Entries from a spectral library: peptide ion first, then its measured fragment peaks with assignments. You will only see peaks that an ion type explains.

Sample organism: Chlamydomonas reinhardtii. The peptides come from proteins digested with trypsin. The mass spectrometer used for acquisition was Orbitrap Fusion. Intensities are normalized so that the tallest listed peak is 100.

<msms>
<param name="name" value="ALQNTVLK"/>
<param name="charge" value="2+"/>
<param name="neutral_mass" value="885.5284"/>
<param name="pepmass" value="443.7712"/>
<mz>72.08 74.06 84.04 84.08 86.10 101.07 129.10 130.09 147.11 157.13 185.13 201.12 216.10 242.15 242.19 243.11 260.20 297.15 315.16 326.14 342.70 344.16 359.26 399.73 460.31 557.33 574.36 684.40 685.39 702.41</mz>
<abundance>13 3 8 7 85 20 11 9 17 100 22 1 3 4 1 4 15 3 4 5 6 4 5 1 7 3 16 7 23 26</abundance>
<annotation>"Imm-V" "Imm-T" "Imm-Q-NH3" "Imm-K-NH3" "Imm-L/I" "Imm-Q" "y_1-H2O" "y_1-NH3" "y_1" "a_2" "b_2" "int(TV)" "int(NT)" "int(LQ)" "y_2-H2O" "int(QN)" "y_2" "int(NTV-H2O)" "int(NTV)" "int(QNT-H2O)" "y_6-H2O^2" "int(QNT)" "y_3" "y_7-NH3^2" "y_4" "y_5-NH3" "y_5" "y_6-H2O" "y_6-NH3" "y_6"</annotation>
</msms>
Posterior probability: 0.99

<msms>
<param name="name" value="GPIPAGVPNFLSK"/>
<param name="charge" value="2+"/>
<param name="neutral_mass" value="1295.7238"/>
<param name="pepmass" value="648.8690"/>
<mz>127.09 129.10 141.10 155.08 169.10 212.10 226.12 240.17 268.17 325.19 347.23 359.17 472.26 515.29 705.39 861.48 932.51 1029.57</mz>
<abundance>45 3 17 100 19 4 16 14 6 17 4 14 11 18 94 28 20 73</abundance>
<annotation>"a_2" "y_1-H2O" "int(PA-CO)" "b_2" "int(PA)" "int(PN)" "int(PAG)" "a_3" "b_3" "int(PAGV)" "y_3" "int(PNF)" "int(PNFL)" "y_10^2" "y_6" "y_8" "y_9" "y_10"</annotation>
</msms>
Posterior probability: 0.99

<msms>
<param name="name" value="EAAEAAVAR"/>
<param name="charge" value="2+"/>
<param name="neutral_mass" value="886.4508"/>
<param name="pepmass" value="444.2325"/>
<mz>115.09 143.08 143.12 158.09 171.11 173.09 175.12 183.08 201.09 208.63 229.13 242.15 244.15 246.16 254.11 272.12 328.20 343.16 345.22 371.19 383.16 416.26 454.19 470.27 487.30 525.23 598.33 616.34 669.37 687.38 758.42</mz>
<abundance>2 2 2 4 1 41 18 15 46 1 7 2 1 24 8 16 4 3 28 2 11 59 7 2 100 1 16 43 2 46 6</abundance>
<annotation>"int(AA-CO)" "int(AA)" "int(AV-CO)" "y_1-NH3" "int(AV)" "a_2" "y_1" "b_2-H2O" "b_2" "y_4^2" "y_2-NH3" "int(AAV)" "y_5^2" "y_2" "b_3-H2O" "b_3" "y_3-NH3" "int(AAEA)" "y_3" "int(EAAV)" "b_4-H2O" "y_4" "b_5-H2O" "y_5-NH3" "y_5" "b_6-H2O" "y_6-H2O" "y_6" "y_7-H2O" "y_7" "y_8"</annotation>
</msms>
Posterior probability: 0.99